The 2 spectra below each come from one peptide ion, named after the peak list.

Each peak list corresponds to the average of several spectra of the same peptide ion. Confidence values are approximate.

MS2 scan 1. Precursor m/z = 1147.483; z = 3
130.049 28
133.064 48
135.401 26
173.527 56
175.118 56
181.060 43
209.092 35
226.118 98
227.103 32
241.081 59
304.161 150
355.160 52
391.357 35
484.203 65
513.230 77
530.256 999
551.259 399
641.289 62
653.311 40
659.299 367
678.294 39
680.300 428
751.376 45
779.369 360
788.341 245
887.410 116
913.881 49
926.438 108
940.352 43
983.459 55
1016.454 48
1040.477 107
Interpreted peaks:
m/z 175.118: y1
m/z 304.161: y2
m/z 530.256: y4
m/z 659.299: y5
m/z 788.341: y6
m/z 887.410: y7
m/z 1016.454: y8
m/z 551.259: b3
m/z 680.300: b4
m/z 779.369: b5
m/z 926.438: b6
m/z 983.459: b7
m/z 1040.477: b8
m/z 513.230: y4-NH3
m/z 641.289: y5-H2O
m/z 913.881: y15-H3PO4++
m/z 751.376: a5
m/z 209.092: int(EP-H2O)
m/z 226.118: int(PQ)
m/z 227.103: int(EP)
m/z 355.160: int(EPQ)
m/z 484.203: int(EPQE)
Top hit: [+144.1021]-YQDEVFGGFVTEPQEES[+79.9663]EEEVEEPEER
Assignment confidence: 95%
PTMs: an iTRAQ 4-plex tag on the N-terminus and phosphorylation on S17

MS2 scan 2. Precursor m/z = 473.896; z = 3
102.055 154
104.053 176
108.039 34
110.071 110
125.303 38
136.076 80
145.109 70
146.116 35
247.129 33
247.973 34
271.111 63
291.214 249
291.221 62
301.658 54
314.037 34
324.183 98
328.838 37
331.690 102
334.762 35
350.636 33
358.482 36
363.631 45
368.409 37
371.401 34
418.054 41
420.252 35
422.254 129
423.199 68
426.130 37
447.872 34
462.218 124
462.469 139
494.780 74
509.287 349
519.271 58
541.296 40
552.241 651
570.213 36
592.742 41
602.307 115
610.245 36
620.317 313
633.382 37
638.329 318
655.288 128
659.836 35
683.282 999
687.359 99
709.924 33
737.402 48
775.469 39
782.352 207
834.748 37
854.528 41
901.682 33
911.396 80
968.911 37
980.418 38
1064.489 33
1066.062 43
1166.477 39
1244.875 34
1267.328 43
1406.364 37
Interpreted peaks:
m/z 291.214: y1
m/z 422.254: y2
m/z 509.287: y3
m/z 638.329: y4
m/z 737.402: y5
m/z 423.199: b2
m/z 552.241: b3
m/z 683.282: b4
m/z 782.352: b5
m/z 911.396: b6
m/z 620.317: y4-H2O
m/z 980.418: b7-H2O
m/z 655.288: a4
m/z 102.055: E immonium
m/z 104.053: M immonium
m/z 136.076: Y immonium
m/z 145.109: whole tag
Top hit: [+144.1021]-YDEMVESMK[+144.1021]
Assignment confidence: 99%
PTMs: an iTRAQ 4-plex tag on the N-terminus and an iTRAQ 4-plex tag on K9

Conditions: The sample derives from Plasmodium falciparum. Dissociation method: HCD.